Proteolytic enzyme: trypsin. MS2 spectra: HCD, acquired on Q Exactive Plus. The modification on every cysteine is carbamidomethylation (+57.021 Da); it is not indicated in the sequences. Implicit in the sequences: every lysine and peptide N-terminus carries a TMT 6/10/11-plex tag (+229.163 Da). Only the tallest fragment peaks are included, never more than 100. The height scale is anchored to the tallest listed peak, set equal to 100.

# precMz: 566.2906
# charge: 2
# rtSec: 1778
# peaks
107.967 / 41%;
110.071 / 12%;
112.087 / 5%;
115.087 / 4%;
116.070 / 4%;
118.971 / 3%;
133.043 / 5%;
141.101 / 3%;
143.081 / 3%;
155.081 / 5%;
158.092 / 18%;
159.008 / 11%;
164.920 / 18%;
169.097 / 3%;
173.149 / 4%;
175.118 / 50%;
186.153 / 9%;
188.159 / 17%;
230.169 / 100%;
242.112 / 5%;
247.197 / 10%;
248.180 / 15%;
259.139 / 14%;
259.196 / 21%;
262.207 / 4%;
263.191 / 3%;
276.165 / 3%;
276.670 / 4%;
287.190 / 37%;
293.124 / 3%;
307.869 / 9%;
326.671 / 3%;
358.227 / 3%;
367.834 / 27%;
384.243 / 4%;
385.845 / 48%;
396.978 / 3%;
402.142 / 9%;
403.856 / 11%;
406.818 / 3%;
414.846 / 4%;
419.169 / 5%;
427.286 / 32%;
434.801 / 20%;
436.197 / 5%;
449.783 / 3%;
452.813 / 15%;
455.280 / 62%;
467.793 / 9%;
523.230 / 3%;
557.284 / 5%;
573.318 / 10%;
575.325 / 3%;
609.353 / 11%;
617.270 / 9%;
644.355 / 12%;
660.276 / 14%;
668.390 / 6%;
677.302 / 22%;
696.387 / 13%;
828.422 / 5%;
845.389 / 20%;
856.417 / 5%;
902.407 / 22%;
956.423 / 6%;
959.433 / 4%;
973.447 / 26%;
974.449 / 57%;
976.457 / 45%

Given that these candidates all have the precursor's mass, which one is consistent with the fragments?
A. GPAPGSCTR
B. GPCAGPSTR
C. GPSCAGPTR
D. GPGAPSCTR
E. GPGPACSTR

A, peptide GPAPGSCTR. b and y ion matches: 12 for A, 7 for B, 6 for C, 10 for D and 8 for E.

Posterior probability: 0.99
Matched peaks: 112.087 is imm(R-NH3); 133.043 is imm(C(cam)); 158.092 is y1-NH3; 175.118 is y1; 230.169 is intact tag; 242.112 is PGS internal; 259.139 is y2-NH3; 259.196 is a1; 276.165 is y2; 287.190 is b1; 384.243 is b2; 402.142 is PGSC internal; 419.169 is y3-NH3; 427.286 is a3; 436.197 is y3; 455.280 is b3; 523.230 is y4; 557.284 is precursor-H2O^2+; 609.353 is b5; 660.276 is y6-NH3; 668.390 is a6; 677.302 is y6; 696.387 is b6; 828.422 is a7; 845.389 is y8; 856.417 is b7